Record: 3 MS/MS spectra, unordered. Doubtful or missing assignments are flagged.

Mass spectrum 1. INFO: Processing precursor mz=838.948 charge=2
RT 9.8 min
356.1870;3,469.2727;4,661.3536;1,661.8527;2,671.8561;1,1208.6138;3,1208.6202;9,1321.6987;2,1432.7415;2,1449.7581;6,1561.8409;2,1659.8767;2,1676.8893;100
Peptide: NIQLP[Oxidation]TNTEKAYLR
Match probability: 0.35
Other contenders: none
Peak annotations:
356.1870;3 "b3",469.2727;4 "b4",661.3536;1 "y11++",661.8527;2 "y11++ isotope",671.8561;1 "unknown",1208.6138;3 "unknown",1208.6202;9 "y10",1321.6987;2 "y11",1432.7415;2 "y12-NH3",1449.7581;6 "y12",1561.8409;2 "unknown",1659.8767;2 "unknown",1676.8893;100 "precursor"

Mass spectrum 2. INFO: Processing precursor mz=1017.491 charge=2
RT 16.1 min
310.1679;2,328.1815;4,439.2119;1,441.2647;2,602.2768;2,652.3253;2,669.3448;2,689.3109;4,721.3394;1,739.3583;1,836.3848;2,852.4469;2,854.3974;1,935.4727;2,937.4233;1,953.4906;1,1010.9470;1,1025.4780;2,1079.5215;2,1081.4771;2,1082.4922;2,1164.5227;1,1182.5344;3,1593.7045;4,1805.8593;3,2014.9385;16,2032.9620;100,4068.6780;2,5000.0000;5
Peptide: IDVLNN[Ammonia-loss]SLTGSTFSYEYK
Match probability: 0.20
Other contenders: IDVLN[Ammonia-loss]NSLTGSTFSYEYK - 0.20
The fragments leave the site open.
Peak annotations under the best match:
310.1679;2 "unknown",328.1815;4 "b3",439.2119;1 "y3",441.2647;2 "b4",602.2768;2 "y4",652.3253;2 "b6",669.3448;2 "unknown",689.3109;4 "y5",721.3394;1 "b7-H2O",739.3583;1 "b7",836.3848;2 "y6",852.4469;2 "b8",854.3974;1 "unknown",935.4727;2 "b9-H2O",937.4233;1 "y7",953.4906;1 "b9",1010.9470;1 "unknown",1025.4780;2 "unknown",1079.5215;2 "b11-H2O",1081.4771;2 "y9",1082.4922;2 "unknown",1164.5227;1 "y10-H2O",1182.5344;3 "y10",1593.7045;4 "y14",1805.8593;3 "y16",2014.9385;16 "unknown",2032.9620;100 "unknown",4068.6780;2 "unknown",5000.0000;5 "unknown"

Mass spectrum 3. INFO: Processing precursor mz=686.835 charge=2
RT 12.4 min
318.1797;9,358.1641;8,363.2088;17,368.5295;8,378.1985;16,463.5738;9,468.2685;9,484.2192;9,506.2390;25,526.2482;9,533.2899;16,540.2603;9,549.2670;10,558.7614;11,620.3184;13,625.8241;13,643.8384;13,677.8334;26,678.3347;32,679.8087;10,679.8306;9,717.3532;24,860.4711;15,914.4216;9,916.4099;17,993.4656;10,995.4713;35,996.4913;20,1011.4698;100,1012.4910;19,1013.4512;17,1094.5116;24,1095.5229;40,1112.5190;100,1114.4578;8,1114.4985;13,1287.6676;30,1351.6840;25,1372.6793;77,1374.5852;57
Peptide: FITPYW[Dioxidation]VGTEK
Match probability: 0.85
Other contenders: none
PTMs: dioxidation on W6; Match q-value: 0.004
Peak annotations:
318.1797;9 "unknown",358.1641;8 "unknown",363.2088;17 "unknown",368.5295;8 "unknown",378.1985;16 "unknown",463.5738;9 "unknown",468.2685;9 "unknown",484.2192;9 "unknown",506.2390;25 "y8++",526.2482;9 "unknown",533.2899;16 "y5",540.2603;9 "unknown",549.2670;10 "unknown",558.7614;11 "unknown",620.3184;13 "unknown",625.8241;13 "unknown",643.8384;13 "unknown",677.8334;26 "precursor-H2O++",678.3347;32 "precursor-H2O++ isotope",679.8087;10 "unknown",679.8306;9 "unknown",717.3532;24 "unknown",860.4711;15 "unknown",914.4216;9 "y7",916.4099;17 "unknown",993.4656;10 "y8-H2O",995.4713;35 "unknown",996.4913;20 "unknown",1011.4698;100 "y8",1012.4910;19 "unknown",1013.4512;17 "unknown",1094.5116;24 "y9-H2O",1095.5229;40 "unknown",1112.5190;100 "y9",1114.4578;8 "unknown",1114.4985;13 "unknown",1287.6676;30 "unknown",1351.6840;25 "unknown",1372.6793;77 "precursor",1374.5852;57 "unknown"

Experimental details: Proteolysis: trypsin. Acquisition details: instrument timsTOF Pro, fragmentation CID.